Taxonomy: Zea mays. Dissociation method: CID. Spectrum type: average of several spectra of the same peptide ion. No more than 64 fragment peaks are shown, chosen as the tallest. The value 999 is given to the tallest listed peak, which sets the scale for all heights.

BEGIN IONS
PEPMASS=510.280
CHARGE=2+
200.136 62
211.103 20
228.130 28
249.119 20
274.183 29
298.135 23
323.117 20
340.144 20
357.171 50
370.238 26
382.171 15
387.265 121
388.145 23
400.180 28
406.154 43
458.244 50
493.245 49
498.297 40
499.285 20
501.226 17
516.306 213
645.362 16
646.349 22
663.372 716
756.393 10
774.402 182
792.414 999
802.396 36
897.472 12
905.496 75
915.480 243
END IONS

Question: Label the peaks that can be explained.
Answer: y2 +VR at 274.183 | y3 +L at 387.265 | y4 +E at 516.306 | y5 +F at 663.372 | y6 +E at 792.414 | y7 +L at 905.496 | b2 +NL at 228.130 | b3 +E at 357.171 | y3-NH3 at 370.238 | y4-H2O at 498.297 | y4-NH3 at 499.285 | y5-H2O at 645.362 | y5-NH3 at 646.349 | y6-H2O at 774.402 | b2-NH3 at 211.103 | b3-NH3 at 340.144 | a2 at 200.136 | int(EFE-H2O) at 388.145 | int(EFE) at 406.154

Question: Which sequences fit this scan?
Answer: NLEFELVR
How sure: secure, 99%

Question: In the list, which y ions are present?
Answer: y2, y3, y4, y5, y6 and y7.

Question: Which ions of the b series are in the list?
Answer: b2 and b3.

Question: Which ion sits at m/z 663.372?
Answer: The peak at m/z 663.372 is y5: the last 5 residues (FELVR), charge 1+.

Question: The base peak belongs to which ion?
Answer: The signal at m/z 792.414 is annotated y6: the last 6 residues (EFELVR), charge 1+.